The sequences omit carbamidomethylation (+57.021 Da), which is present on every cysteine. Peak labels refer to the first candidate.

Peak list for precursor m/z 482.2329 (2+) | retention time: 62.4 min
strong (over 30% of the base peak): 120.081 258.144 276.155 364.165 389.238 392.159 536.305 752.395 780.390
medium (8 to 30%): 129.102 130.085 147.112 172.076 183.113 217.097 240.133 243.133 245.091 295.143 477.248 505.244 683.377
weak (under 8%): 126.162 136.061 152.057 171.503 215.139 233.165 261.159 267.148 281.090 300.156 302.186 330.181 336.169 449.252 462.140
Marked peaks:
y(1) +K 147.112
y(2) +E 276.155
y(3) +L 389.238
y(4) +F 536.305
y(5) +F 683.377
b(2) +IS[Phospho] 281.090
y(1)-18 129.102
y(1)-17 130.085
y(2)-18 258.144
y(6)-98 752.395
b(2)-98 183.113
b(3)-98 330.181
b(4)-98 477.248
internal LE-28 215.139
internal FL-28 233.165
internal LE 243.133
internal FL 261.159
internal FF-28 267.148
internal FF 295.143
internal S[Phospho]FF 462.140
Imm-F 120.081
Peptide call: IS[Phospho]FFLEK
Confidence: almost certain
Other candidates: -
Mods: phosphorylation on S2
Molecular formula: C44H67N8O14P
Calculated mass: 962.4514 Da
Intensity explained: 59%
Protein's organism: Homo sapiens
Order taken from the database: I1-S2

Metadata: Species of origin: Homo sapiens. Sample conditions: material: cancer cell line. Proteins were cut into peptides with trypsin. Recorded on Q Exactive Plus.